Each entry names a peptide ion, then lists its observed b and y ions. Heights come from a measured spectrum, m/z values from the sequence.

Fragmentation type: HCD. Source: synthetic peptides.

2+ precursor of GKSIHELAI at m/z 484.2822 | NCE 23
132.102 290 y1
186.124 170 b2
203.139 340 y2
316.223 30 y3
326.674 60 b6++
383.216 240 b7++
386.240 60 b4
418.735 999 b8++
445.266 40 y4
455.771 40 y8++
523.299 110 b5
582.325 130 y5
652.341 160 b6
695.409 20 y6
765.425 380 b7
782.441 210 y7
836.462 480 b8

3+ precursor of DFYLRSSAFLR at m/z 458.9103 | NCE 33
175.119 110 y1
263.103 50 b2
288.203 30 y2
418.741 50 y7++
435.271 40 y3
475.283 310 y8++
506.309 30 y4
556.814 999 y9++
593.341 20 y5
630.348 40 y10++
680.373 70 y6

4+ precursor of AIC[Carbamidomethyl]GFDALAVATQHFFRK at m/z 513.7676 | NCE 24
147.113 20 y1
185.128 70 b2
345.159 30 b3
378.545 40 y9+++
402.224 40 y10+++
431.738 10 y6++
439.919 50 y11+++
450.282 10 y3
482.262 90 y7++
517.780 440 y8++
549.249 20 b5
567.314 539 y9++
597.351 20 y4
602.833 999 y10++
623.314 260 y16+++
659.375 150 y11++
664.276 100 b6
694.893 30 y12++
734.410 20 y5
735.313 320 b7
752.407 60 y13++
825.941 20 y14++
848.397 70 b8
854.452 10 y15++
919.434 40 b9

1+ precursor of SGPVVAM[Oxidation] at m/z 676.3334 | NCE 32
166.053 569 y1
237.090 380 y2
242.114 430 b3
336.159 350 y3
341.182 999 b4
440.250 480 b5
511.287 210 b6
532.280 160 y5

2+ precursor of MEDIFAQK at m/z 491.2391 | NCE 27
147.113 70 y1
261.090 420 b2
275.171 90 y2
346.208 150 y3
376.117 250 b3
489.201 30 b4
493.277 310 y4
606.361 180 y5
636.270 10 b5
721.388 999 y6
850.430 589 y7

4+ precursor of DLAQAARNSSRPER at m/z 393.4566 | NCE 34
175.119 120 y1
229.118 40 b2
304.162 20 y2
358.192 20 y9+++
381.871 60 y10+++
401.214 40 y3
423.215 20 y7++
424.557 180 y11+++
448.236 999 y12+++
485.931 30 y13+++

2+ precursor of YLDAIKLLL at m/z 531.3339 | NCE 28
132.102 180 y1
245.186 90 y2
277.155 500 b2
358.270 20 y3
392.182 220 b3
409.245 30 b7++
449.802 20 y8++
463.219 110 b4
465.787 20 b8++
486.365 240 y4
576.303 80 b5
599.449 160 y5
670.486 170 y6
704.398 40 b6
785.513 999 y7
817.482 270 b7
898.597 170 y8
930.566 150 b8

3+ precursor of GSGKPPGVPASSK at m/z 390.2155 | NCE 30
145.061 90 b2
147.113 140 y1
234.145 190 y2
245.137 989 y5++
291.156 20 b7++
321.177 390 y3
330.177 70 b4
371.708 110 y8++
392.214 440 y4
420.235 290 y9++
427.230 70 b5
489.267 989 y5
524.283 60 b6
581.304 999 b7
645.357 40 y7
680.373 230 b8
742.409 90 y8
839.462 90 y9

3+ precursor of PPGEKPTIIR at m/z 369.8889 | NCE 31
175.119 160 y1
195.113 20 b2
252.134 20 b3
288.203 90 y2
300.197 70 y5++
364.245 40 y6++
381.177 50 b4
401.287 150 y3
457.277 100 y8++
502.335 240 y4
505.803 260 y9++
509.272 80 b5
599.388 999 y5
727.482 130 y6
856.525 60 y7
913.547 170 y8

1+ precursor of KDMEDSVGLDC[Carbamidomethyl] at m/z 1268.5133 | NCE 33
179.048 160 y1
244.129 480 b2
294.075 320 y2
375.170 220 b3
407.159 50 y3
464.181 100 y4
504.212 430 b4
563.249 80 y5
619.239 999 b5
650.281 40 y6
706.271 440 b6
765.308 20 y7
805.340 719 b7
862.361 280 b8
975.445 370 b9
1090.472 400 b10

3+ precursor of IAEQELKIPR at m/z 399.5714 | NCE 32
175.119 200 y1
185.128 150 b2
257.179 20 y4++
272.172 889 y2
313.721 70 y5++
378.242 40 y6++
385.256 599 y3
442.272 270 y7++
506.793 310 y8++
513.351 719 y4
542.311 999 y9++
571.272 60 b5
626.435 599 y5
755.477 559 y6
812.451 60 b7
883.536 290 y7
1012.579 10 y8

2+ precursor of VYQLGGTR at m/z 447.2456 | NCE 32
175.119 90 y1
263.139 170 b2
276.167 20 y2
333.188 60 y3
390.210 619 y4
391.198 160 b3
397.711 20 y7++
503.294 719 y5
631.352 999 y6
794.416 300 y7

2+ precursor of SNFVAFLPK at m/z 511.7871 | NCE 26
147.113 40 y1
202.082 819 b2
244.166 559 y2
349.151 370 b3
357.250 130 y3
411.250 60 y7++
448.219 50 b4
504.318 140 y4
519.256 20 b5
575.355 999 y5
666.325 20 b6
674.424 649 y6
821.492 719 y7

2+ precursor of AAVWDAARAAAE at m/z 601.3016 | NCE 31
143.081 240 b2
148.060 300 y1
219.098 310 y2
242.150 330 b3
290.135 20 y3
330.177 20 y7++
361.172 20 y4
421.219 100 b8++
428.229 110 b4
456.738 100 b9++
480.730 100 y9++
492.257 20 b10++
517.273 100 y5
530.265 30 y10++
543.256 30 b5
588.310 230 y6
614.293 20 b6
659.347 490 y7
774.374 969 y8
841.432 90 b8
912.469 90 b9
960.453 999 y9
983.506 180 b10
1054.543 90 b11
1059.522 100 y10
1130.559 10 y11